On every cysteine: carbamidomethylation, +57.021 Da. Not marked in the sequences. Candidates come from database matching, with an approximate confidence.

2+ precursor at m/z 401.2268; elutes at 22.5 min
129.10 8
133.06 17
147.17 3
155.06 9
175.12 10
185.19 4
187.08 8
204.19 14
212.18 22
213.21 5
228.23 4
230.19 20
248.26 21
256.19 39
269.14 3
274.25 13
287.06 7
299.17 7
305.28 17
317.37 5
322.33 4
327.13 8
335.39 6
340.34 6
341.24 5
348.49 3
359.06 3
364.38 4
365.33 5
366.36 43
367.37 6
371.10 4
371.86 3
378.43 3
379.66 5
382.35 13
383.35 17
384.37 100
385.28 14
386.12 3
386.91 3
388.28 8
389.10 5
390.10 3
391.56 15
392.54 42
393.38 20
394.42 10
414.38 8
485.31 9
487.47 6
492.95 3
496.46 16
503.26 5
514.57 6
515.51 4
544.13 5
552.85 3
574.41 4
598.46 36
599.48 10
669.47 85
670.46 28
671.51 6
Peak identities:
- y1 +N, 133.06
- y2 +A, 204.19
- y3 +L, 317.37
- y4 +A, 388.28
- y5 +D, 503.26
- y6 +A, 574.41
- b2 +KV, 228.23
- b4 +AD, 414.38
- b5 +A, 485.31
- b6 +L, 598.46
- b7 +A, 669.47
- parent-H2O(2+), 392.54
- b6 isotope, 599.48
- b7 isotope, 670.46
Top candidate: KVADALAN
Estimated confidence: secure, 99%
Elemental formula: C34H60N10O12 | Mass error: -0.2 ppm | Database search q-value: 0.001 | Neutral mass: 800.439 Da

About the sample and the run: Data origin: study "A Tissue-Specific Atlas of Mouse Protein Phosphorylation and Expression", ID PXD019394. Sampled organism(s): Mus musculus. The sample: run type: fraction series; material: brain; extract: whole proteome, in-gel tryptic digest; fraction: 12. Protein cleavage by trypsin. Acquisition details: instrument LTQ Orbitrap, fragmentation CID. Fragments were measured at unit resolution, so match them within 0.5 m/z.